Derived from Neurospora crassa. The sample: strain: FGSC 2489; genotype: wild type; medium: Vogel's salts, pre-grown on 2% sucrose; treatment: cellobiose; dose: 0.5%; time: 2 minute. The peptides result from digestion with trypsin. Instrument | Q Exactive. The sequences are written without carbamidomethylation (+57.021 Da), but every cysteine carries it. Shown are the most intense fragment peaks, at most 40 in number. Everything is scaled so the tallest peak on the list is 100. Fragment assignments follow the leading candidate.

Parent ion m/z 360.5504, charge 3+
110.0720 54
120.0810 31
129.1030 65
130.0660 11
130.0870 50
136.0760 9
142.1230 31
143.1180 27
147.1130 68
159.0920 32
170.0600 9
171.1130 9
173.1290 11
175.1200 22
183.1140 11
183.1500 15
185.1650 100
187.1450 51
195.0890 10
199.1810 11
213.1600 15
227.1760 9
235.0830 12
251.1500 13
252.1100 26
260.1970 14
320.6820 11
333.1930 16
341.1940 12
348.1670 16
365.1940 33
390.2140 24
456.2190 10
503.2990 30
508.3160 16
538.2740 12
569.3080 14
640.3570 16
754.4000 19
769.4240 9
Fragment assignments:
110.0720  imm(H)
129.1030  y1-H2O
130.0870  y1-NH3
143.1180  internal LG-CO
147.1130  y1
159.0920  imm(W)
171.1130  internal LG
185.1650  a2
213.1600  b2
251.1500  internal HL
252.1100  internal NH
320.6820  y5++
333.1930  y2
365.1940  internal LNH
390.2140  y3
503.2990  y4
640.3570  y5
754.4000  y6
Peptide candidates:
  LVLNHLGWK [99%]
Modifications: none
Molecular formula: C52H82N14O11
Error: +0.6 ppm
Bonds covered: 7 of 8
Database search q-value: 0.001
Protein match: Phenazine biosynthesis PhzC/PhzF protein (NCU11356, A7UWZ8)
Position in protein: 98-106
Observed mass: 1078.629 Da
Specificity: one end was not made by the enzyme
Residues the ladder does not order: L1-V2